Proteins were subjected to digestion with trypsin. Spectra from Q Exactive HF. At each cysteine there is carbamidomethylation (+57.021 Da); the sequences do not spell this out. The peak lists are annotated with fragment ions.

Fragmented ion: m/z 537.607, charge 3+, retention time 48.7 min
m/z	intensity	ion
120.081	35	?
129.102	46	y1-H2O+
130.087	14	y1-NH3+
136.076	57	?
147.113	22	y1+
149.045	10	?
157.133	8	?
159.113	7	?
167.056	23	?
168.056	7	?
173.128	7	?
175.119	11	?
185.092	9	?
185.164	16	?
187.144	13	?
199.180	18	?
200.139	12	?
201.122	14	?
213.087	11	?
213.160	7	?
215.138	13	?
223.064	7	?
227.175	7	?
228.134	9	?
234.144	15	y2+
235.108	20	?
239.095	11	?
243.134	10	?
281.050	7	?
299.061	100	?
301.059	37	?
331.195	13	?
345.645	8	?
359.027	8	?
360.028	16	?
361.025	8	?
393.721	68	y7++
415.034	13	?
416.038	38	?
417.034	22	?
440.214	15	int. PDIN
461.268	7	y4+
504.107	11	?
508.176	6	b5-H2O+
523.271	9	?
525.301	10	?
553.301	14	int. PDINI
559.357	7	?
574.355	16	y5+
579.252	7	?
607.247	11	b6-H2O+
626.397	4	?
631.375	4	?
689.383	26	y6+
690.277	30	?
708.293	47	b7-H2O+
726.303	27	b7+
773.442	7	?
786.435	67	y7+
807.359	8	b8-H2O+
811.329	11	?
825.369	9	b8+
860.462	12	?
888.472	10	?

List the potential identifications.
1. EGDHSVTVPDINISK (99%)

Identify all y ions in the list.
y1, y2, y4, y5, y6 and y7.